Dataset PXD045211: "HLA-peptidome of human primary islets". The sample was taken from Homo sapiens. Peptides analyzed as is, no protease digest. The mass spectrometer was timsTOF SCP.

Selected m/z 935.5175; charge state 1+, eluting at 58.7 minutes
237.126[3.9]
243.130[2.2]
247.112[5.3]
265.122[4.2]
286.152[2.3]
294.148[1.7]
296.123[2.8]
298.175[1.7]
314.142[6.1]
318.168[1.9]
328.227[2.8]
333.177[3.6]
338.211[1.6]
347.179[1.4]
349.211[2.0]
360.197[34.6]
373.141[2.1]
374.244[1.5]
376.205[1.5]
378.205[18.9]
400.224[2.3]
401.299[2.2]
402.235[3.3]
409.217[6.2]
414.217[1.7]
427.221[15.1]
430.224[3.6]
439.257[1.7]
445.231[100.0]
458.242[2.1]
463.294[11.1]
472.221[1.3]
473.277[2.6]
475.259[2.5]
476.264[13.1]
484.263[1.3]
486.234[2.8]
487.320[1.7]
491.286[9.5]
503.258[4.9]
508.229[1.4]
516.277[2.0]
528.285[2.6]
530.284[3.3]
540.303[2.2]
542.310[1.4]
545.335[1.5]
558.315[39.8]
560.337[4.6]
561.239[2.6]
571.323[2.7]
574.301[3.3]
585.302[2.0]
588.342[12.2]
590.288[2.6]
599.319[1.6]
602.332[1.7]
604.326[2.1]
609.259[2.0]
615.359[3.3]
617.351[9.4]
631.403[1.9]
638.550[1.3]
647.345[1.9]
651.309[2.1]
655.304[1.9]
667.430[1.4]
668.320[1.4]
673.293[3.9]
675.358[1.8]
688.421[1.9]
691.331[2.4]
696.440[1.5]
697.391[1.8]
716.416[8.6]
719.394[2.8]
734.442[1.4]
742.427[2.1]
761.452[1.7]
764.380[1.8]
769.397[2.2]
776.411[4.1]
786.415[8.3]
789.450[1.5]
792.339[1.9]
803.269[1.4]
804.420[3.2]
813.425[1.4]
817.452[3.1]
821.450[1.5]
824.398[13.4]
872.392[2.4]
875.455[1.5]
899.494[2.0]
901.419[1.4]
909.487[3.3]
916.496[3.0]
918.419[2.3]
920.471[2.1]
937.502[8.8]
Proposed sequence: YTILPSEL 99%
Chemical formula: C44H70N8O14 | Precursor error: +9.7 ppm | Explained intensity: 47% | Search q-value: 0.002 | Protein: Nesprin-1 (SYNE1, Q8NF91) | Protein positions: 5389-5396 | Species: Homo sapiens | Observed mass: 934.510 Da | Order not shown by the fragments: Y1-T2, S6-E7
Labelled peaks:
| m/z | ion |
|---|---|
| 445.23 | y4 |
| 558.32 | y5 |
| 378.21 | b3 |
| 427.22 | y4-H2O |
| 588.34 | b5 |
| 463.29 | a4 |
| 491.29 | b4 |
| 786.42 | b7-H2O |
| 265.12 | b2 |
| 776.41 | a7 |
| 237.13 | a2 |
| 804.42 | b7 |
| 328.23 | int TIL |
| 473.28 | b4-H2O |
| 540.30 | y5-H2O |
| 298.18 | int LPS |